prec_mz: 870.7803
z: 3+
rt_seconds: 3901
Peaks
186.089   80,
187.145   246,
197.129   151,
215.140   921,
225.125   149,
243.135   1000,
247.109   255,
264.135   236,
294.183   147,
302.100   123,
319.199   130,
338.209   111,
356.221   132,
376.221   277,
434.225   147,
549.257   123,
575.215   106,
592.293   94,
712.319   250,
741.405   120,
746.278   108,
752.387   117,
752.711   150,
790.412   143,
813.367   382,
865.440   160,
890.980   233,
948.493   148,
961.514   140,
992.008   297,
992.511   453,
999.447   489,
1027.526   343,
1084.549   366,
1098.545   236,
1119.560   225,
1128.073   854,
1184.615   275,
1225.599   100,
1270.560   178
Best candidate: ELISNASDALDKIRYESITDTQK
Posterior probability: 90%
Elemental formula: C111H184N30O42; Calculated mass: 2609.3184 Da; Precursor mass error: +0.2 ppm; Share of listed intensity explained: 65%; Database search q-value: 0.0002; Species: Plasmodium falciparum; Observed mass: 2609.319 Da; Stretches of unproven order: E1-L2, A9-D11, K12-I18, T19-D20, T21-K23
Fragment annotation:
186.089: internal-NA
215.140: a2
225.125: b2-H2O
243.135: b2
338.209: b3-H2O
356.221: b3
376.221: y3
592.293: y5
741.405: y12++
790.412: y13-NH3++
813.367: b8-NH3
890.980: y15++
948.493: y16++
992.008: y17++
992.511: y17++ isotope
1027.526: y18++
1084.549: y19++
1119.560: y20-NH3++
1128.073: y20++
1184.615: y21++

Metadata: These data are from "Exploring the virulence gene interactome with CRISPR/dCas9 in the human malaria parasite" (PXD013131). Species of origin: Plasmodium falciparum 3D7. The sample: strain: 3D7. Digestion enzyme: trypsin. MS2 spectra: HCD, acquired on Q Exactive HF-X.